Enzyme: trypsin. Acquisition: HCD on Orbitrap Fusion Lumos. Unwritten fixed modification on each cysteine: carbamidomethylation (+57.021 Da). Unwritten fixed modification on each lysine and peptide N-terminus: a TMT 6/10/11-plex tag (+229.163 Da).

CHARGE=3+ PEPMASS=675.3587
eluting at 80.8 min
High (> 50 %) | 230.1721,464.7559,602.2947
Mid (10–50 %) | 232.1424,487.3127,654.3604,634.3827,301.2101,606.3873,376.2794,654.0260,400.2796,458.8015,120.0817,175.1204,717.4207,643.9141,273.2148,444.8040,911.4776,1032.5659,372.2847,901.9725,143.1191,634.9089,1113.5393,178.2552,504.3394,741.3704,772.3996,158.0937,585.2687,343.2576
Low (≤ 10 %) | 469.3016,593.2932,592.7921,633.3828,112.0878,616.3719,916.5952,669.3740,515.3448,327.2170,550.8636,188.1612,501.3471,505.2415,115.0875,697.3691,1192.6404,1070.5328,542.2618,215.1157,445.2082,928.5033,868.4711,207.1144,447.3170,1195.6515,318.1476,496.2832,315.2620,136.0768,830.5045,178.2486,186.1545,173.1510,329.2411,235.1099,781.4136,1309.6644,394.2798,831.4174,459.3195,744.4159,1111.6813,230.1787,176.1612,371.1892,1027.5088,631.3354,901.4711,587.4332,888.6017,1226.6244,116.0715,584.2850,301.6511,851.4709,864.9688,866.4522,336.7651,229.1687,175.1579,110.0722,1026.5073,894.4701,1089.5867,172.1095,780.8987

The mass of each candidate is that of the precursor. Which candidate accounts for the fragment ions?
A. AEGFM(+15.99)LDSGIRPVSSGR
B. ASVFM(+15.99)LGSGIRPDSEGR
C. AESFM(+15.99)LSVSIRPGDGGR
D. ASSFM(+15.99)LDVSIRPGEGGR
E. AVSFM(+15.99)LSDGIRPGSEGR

AVSFM(+15.99)LSDGIRPGSEGR, labeled E. Compare the matched b and y ions: 4 for A, 6 for B, 3 for C, 5 for D and 12 for E.

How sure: secure
Labelled peaks:
m/z 175.1204: y1
m/z 232.1424: y2
m/z 505.2415: y5
m/z 602.2947: y6
m/z 301.6511: y6^2
m/z 928.5033: y9
m/z 464.7559: y9^2
m/z 301.2101: b1
m/z 400.2796: b2
m/z 487.3127: b3
m/z 634.3827: b4
m/z 781.4136: b5
m/z 158.0937: y1-NH3
m/z 215.1157: y2-NH3
m/z 584.2850: y6-H2O
m/z 585.2687: y6-NH3
m/z 741.3704: y7-NH3
m/z 371.1892: y7-NH3^2
m/z 911.4776: y9-NH3
m/z 1026.5073: y10-NH3
m/z 1113.5393: y11-NH3
m/z 1226.6244: y12-NH3
m/z 469.3016: b3-H2O
m/z 616.3719: b4-H2O
m/z 717.4207: b5-CH4SO
m/z 830.5045: b6-CH4SO
m/z 1032.5659: b8-CH4SO
m/z 1089.5867: b9-CH4SO
m/z 273.2148: a1
m/z 372.2847: a2
m/z 459.3195: a3
m/z 606.3873: a4
m/z 654.0260: precursor-CH4SO^3
m/z 207.1144: internal SF-CO
m/z 235.1099: internal SF
m/z 327.2170: internal GIR
m/z 112.0878: Imm-R-NH3
m/z 120.0817: Imm-F
m/z 230.1721: intact tag
m/z 654.3604: precursor-CH4SO^3+i
m/z 1027.5088: y10-NH3+i